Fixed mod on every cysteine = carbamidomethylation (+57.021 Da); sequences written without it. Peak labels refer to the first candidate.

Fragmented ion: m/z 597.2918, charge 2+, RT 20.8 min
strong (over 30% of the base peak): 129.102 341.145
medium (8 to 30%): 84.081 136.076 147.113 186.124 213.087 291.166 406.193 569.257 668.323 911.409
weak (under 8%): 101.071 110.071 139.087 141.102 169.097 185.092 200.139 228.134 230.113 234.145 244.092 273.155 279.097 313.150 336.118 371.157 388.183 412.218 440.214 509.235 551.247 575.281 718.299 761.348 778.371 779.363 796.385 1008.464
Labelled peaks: 84.081 imm(K-NH3) | 101.071 imm(Q) | 129.102 y1-H2O | 136.076 imm(Y) | 147.113 y1 | 169.097 b2-NH3 | 185.092 internal PD-CO | 186.124 b2 | 200.139 internal QV-CO | 213.087 internal PD | 228.134 internal QV | 234.145 y2 | 244.092 internal DQ | 273.155 y3-H2O | 279.097 internal YD | 291.166 y3 | 336.118 internal YDG | 341.145 internal PDQ | 388.183 y4-H2O | 406.193 y4 | 440.214 internal PDQV | 509.235 b5-NH3 | 551.247 y5-H2O | 569.257 y5 | 668.323 y6 | 718.299 internal PDQVYD | 778.371 y7-H2O | 779.363 y7-NH3 | 796.385 y7 | 911.409 y8 | 1008.464 y9
Proposed sequence: GKPDQVYDGSK
Confidence in the match: very high
PTMs: none | Molecular formula: C51H80N14O19 | Calculated monoisotopic mass: 1192.5724 Da | Error: -2.8 ppm | Backbone bonds with an ion: 9 of 10 | Species: Saccharomyces cerevisiae | Specificity: one end was not made by the enzyme | Order not shown by the fragments: G1-K2

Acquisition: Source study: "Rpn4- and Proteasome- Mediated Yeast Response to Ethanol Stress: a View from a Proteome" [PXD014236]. In terms of species, the sample is from Saccharomyces cerevisiae. Sample conditions: medium: YPD. Proteolytic enzyme: trypsin. The instrument was Q Exactive HF.